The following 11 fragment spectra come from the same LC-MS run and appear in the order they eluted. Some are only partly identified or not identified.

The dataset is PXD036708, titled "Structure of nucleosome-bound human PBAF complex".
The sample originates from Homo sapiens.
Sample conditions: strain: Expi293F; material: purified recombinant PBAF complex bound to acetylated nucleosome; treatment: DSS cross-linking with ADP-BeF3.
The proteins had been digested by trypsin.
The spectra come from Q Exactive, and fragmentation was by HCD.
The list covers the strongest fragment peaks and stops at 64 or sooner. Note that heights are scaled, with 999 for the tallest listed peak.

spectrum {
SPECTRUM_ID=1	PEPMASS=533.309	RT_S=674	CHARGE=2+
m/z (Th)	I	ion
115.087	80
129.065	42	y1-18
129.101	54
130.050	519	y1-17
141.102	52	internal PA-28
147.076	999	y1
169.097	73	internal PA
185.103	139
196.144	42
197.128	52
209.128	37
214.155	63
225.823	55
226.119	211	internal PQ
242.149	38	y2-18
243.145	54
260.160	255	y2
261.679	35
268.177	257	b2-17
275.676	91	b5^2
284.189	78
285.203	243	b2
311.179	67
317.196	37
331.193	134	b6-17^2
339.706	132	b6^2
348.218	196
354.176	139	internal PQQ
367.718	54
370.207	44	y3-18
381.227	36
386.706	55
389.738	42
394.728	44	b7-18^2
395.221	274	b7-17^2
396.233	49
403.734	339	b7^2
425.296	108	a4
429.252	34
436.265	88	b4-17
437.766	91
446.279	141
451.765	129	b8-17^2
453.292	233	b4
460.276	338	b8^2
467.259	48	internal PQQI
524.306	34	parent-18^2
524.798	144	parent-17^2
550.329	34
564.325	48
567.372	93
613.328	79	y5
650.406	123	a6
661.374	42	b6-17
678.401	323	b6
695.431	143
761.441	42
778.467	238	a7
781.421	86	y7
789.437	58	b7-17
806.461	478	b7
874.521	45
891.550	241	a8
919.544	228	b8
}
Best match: KRPAPQQIQ - very strong, 99%
Share of listed intensity explained: 78%; Neutral mass: 1064.603 Da; Specificity: one end was not made by the enzyme

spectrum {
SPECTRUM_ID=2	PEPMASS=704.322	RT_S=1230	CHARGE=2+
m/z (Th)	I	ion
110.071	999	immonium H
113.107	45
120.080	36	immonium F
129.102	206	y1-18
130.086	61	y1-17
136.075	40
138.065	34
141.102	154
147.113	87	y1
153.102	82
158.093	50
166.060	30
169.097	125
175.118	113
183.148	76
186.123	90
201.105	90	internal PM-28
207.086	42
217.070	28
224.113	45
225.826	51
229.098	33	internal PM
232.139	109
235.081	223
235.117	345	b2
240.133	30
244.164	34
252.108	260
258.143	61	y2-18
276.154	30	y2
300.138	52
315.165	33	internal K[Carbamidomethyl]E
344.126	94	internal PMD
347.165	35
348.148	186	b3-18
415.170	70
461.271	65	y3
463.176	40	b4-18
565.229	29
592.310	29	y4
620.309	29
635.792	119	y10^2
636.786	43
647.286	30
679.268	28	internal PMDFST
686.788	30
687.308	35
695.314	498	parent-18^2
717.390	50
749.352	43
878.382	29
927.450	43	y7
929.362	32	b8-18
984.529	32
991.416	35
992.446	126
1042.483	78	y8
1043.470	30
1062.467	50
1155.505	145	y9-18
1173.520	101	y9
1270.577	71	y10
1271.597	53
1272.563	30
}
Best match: HPMDFSTMK[Carbamidomethyl]EK - moderate, 75%
Neutral mass: 1406.629 Da

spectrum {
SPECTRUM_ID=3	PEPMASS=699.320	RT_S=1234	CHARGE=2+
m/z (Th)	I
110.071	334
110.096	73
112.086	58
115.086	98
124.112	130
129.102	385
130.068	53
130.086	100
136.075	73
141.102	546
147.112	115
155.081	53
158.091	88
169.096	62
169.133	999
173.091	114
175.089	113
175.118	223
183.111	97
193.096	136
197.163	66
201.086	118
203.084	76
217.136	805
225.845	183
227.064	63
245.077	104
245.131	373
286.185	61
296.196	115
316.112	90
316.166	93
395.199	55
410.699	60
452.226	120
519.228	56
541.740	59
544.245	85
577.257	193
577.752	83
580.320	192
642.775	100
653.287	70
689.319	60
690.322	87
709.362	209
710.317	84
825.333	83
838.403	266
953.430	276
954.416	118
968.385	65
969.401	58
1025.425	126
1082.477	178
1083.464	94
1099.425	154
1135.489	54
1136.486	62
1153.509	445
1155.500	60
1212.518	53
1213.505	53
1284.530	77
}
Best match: unassigned
Neutral mass: 1396.625 Da

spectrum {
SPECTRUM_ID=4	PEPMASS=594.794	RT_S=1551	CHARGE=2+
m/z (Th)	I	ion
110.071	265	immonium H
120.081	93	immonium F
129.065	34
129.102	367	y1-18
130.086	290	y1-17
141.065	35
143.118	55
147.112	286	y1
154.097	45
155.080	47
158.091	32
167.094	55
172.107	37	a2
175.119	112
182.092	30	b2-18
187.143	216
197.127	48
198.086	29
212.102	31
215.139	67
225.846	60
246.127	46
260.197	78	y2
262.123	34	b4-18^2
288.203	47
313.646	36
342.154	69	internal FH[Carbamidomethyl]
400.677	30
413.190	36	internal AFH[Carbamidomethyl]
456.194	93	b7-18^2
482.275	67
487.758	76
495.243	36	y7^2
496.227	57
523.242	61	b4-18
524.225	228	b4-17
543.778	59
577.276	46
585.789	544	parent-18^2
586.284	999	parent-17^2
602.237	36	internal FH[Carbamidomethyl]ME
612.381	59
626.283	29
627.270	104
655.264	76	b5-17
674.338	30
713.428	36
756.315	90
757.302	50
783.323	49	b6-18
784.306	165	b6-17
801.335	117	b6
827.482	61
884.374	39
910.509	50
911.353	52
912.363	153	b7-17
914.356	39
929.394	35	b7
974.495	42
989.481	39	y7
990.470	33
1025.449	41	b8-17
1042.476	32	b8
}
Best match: QAFH[Carbamidomethyl]MEQLK - moderate, 65%
Neutral mass: 1187.573 Da

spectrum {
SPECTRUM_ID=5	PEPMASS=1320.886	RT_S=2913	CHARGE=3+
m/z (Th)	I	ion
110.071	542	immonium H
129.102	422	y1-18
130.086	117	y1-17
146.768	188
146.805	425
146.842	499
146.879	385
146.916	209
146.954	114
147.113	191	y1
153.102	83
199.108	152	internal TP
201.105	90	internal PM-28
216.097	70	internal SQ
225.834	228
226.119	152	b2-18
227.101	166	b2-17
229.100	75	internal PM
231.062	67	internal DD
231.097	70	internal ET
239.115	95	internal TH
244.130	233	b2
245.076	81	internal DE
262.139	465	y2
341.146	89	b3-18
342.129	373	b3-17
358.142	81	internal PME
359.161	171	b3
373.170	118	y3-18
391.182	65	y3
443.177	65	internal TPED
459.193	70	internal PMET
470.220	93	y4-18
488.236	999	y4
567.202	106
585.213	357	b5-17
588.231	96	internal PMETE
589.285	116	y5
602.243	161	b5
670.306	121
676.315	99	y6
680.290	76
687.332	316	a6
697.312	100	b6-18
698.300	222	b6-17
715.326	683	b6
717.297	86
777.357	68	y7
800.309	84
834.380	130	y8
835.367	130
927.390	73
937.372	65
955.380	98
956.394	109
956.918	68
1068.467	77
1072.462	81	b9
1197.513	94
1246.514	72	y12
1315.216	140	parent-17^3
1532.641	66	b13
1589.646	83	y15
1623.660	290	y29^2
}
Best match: KDDENIPMETEETHLEETTESQQN[Ammonia-loss]GEEGTSTPEDK - weak, 55% or KDDENIPMETEETHLEETTESQ[Ammonia-loss]QNGEEGTSTPEDK - very weak, 10% or KDDENIPMETEETHLEETTESQQ[Ammonia-loss]NGEEGTSTPEDK - very weak, 10%
Positional isomers that this scan does not fully resolve.
Neutral mass: 3959.636 Da

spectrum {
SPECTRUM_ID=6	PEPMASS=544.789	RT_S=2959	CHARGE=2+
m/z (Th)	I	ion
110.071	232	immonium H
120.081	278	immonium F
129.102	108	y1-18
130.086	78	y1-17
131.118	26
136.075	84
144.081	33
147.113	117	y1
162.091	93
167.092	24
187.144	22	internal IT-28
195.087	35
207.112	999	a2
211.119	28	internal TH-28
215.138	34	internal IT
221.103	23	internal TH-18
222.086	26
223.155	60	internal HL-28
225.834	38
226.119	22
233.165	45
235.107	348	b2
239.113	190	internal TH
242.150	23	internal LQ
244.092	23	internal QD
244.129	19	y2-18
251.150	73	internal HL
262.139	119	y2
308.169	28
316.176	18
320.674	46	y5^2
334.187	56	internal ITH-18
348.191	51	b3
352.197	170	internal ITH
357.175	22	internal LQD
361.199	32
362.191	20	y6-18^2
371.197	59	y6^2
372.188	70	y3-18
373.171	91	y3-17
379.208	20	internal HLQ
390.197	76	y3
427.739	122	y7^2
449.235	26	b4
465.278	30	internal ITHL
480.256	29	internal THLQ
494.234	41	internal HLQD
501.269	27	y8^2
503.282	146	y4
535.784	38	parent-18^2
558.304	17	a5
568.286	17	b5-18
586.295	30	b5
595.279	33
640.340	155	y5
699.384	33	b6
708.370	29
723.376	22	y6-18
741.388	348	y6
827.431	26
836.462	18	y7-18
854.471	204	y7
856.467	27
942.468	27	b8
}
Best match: SFITHLQDK - very strong, 99%
Share of listed intensity explained: 89%; Neutral mass: 1087.563 Da; Specificity: one end was not made by the enzyme

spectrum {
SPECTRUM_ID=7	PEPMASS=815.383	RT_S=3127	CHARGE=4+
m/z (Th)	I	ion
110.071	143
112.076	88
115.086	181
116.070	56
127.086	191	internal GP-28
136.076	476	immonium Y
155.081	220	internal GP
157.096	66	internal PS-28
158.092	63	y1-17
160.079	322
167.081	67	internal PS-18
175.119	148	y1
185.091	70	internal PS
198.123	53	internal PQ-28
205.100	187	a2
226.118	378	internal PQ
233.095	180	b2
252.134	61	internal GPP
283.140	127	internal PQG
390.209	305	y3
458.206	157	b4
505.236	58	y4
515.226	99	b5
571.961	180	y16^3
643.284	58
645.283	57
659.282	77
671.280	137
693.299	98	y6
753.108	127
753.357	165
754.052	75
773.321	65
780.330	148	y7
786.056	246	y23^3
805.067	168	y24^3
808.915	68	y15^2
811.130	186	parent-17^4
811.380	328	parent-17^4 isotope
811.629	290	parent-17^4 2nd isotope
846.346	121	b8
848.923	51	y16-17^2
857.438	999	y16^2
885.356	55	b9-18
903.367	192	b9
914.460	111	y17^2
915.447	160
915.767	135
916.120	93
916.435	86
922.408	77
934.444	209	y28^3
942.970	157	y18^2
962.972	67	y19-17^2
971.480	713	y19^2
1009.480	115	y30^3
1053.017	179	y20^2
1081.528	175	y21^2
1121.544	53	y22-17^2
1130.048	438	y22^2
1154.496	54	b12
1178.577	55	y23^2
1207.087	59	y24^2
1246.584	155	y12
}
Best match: MTPQGPSM[Oxidation]GPPGYGGNPSVR[Dimethyl]PGLAQSGMDQSR - strong, 85%
Share of listed intensity explained: 80%; Neutral mass: 3257.503 Da

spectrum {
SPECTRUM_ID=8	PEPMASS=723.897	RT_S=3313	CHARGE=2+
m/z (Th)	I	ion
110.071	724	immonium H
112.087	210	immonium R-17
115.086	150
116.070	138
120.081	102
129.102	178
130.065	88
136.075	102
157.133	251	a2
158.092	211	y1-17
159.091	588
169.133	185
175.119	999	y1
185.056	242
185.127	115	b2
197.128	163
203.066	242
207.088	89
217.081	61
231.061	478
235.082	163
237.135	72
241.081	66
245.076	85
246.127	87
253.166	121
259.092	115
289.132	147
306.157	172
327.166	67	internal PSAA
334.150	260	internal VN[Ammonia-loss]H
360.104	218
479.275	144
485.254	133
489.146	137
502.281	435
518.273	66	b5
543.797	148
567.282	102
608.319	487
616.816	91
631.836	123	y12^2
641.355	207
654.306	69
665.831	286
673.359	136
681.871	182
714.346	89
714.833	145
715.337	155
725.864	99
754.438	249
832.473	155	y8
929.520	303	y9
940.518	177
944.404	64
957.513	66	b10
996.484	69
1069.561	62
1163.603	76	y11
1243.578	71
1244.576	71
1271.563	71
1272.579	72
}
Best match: AIVN[Ammonia-loss]HPSAALMALR - weak, 40%
Neutral mass: 1445.779 Da

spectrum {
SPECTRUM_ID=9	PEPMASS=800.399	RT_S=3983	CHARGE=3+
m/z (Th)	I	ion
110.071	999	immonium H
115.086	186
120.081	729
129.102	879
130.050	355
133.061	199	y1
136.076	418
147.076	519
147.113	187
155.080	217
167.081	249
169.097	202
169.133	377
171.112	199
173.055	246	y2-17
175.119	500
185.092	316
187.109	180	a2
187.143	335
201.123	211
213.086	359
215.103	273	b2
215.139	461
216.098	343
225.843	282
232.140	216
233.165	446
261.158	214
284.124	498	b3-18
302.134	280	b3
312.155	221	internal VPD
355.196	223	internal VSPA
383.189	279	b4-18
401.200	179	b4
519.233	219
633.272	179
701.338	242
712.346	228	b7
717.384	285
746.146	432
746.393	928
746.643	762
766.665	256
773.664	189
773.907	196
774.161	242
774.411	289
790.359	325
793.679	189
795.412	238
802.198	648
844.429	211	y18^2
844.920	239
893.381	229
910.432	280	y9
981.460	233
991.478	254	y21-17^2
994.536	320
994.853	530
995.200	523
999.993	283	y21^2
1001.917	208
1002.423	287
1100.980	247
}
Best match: VDSVPDVSPAPSPAGIPHGSQTIGN - strong, 85%
Share of listed intensity explained: 23%; Neutral mass: 2398.175 Da; Specificity: one end was not made by the enzyme

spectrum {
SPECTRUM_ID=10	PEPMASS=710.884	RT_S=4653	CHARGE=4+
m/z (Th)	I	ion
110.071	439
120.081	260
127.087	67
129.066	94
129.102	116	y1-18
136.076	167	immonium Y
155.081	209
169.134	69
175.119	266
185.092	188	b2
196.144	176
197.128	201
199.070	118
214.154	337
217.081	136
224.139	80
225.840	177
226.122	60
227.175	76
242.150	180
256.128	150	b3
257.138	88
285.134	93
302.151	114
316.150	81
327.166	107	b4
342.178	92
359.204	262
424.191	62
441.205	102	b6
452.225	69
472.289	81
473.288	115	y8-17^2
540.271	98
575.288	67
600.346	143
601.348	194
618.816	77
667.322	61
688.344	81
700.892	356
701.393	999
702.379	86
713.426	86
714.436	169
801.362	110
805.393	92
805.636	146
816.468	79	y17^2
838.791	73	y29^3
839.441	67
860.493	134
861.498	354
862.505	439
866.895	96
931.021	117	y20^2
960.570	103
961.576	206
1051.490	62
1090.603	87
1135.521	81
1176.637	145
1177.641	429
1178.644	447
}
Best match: [Acetyl]-AAAAGGGGPGTAVGATGSGIAAAAAGLAVYRRK - very weak, 35%
Neutral mass: 2839.507 Da

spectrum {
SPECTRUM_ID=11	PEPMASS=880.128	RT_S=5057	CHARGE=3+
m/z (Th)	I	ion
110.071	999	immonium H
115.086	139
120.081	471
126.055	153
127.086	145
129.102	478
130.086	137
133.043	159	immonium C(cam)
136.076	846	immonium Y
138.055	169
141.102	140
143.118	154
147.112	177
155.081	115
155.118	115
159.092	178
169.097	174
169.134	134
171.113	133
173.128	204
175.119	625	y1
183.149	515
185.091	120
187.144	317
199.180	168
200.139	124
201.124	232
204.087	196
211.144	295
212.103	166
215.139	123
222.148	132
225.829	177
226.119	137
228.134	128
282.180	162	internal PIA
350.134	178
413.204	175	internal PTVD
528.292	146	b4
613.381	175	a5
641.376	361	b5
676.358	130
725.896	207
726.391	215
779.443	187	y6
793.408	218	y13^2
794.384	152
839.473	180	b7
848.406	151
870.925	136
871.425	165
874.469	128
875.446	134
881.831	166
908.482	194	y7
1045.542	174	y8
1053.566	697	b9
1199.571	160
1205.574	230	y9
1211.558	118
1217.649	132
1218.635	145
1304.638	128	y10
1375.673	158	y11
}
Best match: [Carbamidomethyl]-RLSNLPTVDPIAVC[Carbamidomethyl]HELYNTIR - moderate, 70%
Neutral mass: 2637.362 Da